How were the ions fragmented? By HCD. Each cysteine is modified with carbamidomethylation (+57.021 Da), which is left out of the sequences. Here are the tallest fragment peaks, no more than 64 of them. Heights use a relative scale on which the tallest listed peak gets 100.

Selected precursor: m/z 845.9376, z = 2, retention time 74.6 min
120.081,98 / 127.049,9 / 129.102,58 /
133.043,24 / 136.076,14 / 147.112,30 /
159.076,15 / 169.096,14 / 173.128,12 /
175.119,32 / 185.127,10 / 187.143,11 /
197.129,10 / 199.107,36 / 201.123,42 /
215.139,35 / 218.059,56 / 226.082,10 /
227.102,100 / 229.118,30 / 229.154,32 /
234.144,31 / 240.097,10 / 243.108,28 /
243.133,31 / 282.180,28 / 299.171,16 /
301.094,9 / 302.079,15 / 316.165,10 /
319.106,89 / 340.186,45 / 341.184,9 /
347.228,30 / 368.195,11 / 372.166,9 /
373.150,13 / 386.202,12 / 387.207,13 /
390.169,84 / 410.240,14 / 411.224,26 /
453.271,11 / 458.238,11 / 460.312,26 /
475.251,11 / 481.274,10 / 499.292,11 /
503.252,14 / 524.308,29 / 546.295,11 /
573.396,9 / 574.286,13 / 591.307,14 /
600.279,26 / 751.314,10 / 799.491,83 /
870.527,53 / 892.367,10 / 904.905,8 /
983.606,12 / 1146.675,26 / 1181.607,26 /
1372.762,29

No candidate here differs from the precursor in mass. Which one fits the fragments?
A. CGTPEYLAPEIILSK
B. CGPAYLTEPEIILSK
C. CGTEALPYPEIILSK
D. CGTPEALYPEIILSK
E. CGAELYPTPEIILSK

Answer: A (CGTPEYLAPEIILSK).

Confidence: 99%
Annotation:
y1-H2O 129.102
a1 133.043
immonium Y 136.076
y1 147.112
b2 218.059
y2 234.144
int LAP 282.180
b3-H2O 301.094
b3 319.106
int PEI 340.186
y3 347.228
int LAPE 411.224
int PEII 453.271
y4 460.312
int PEYL 503.252
y5 573.396
int PEYLA 574.286
y7 799.491
y8 870.527
y9 983.606
y10 1146.675
y12 1372.762